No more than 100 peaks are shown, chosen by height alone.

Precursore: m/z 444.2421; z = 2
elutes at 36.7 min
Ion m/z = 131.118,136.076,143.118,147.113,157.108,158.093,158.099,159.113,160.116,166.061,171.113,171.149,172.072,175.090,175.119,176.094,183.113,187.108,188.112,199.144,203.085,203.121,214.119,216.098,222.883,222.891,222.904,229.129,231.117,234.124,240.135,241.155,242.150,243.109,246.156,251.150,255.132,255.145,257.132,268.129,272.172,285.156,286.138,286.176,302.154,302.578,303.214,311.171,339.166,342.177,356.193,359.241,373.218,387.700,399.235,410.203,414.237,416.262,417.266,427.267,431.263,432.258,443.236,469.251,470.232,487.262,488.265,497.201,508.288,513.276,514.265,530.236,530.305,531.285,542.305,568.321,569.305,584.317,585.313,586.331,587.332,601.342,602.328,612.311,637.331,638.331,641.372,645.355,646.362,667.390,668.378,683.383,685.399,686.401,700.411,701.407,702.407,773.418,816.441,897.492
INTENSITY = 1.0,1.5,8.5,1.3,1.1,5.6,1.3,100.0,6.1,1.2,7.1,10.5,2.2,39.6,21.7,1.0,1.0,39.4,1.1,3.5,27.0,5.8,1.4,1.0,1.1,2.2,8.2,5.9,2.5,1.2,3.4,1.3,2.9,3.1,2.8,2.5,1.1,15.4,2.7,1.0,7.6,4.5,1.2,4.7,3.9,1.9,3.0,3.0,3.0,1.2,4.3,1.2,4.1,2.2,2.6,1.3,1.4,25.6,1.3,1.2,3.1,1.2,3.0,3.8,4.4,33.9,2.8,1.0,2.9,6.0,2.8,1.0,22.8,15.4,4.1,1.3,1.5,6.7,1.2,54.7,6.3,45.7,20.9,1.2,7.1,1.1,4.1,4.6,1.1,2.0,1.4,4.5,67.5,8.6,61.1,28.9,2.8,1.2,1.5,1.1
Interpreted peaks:
685.399 y6
586.331 y5
175.090 a2
487.262 y4
203.085 b2
175.119 y1
255.145 y2-NH3
686.401 y6 13C
272.172 y2
587.332 y5 13C
158.093 y1-NH3
285.156 y5-NH3²⁺
470.232 y4-NH3
356.193 y3-NH3
373.218 y3
302.154 b3
469.251 y4-H2O
488.265 y4 13C
667.390 y6-H2O
569.305 y5-NH3
816.441 y7
414.237 int VVNT
668.378 y6-NH3
568.321 y5-H2O
157.108 y1-H2O
176.094 a2 13C
Rank 1: AMVVNTPR (prob. 0.99)
Modifications: none
Molecular formula: C37H66N12O11S
Error: +0.2 ppm
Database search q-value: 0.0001
Source protein: Ribonuclease (KK1_015148, A0A151SY48)
Protein positions: 800-807
Protein's organism: Cajanus cajan
Precursor neutral mass: 886.470 Da

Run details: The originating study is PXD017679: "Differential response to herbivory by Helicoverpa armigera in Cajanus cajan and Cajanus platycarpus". The material is from Cajanus cajan. Sample details: material: leaf. The sample was digested using trypsin. MS used: Q Exactive HF.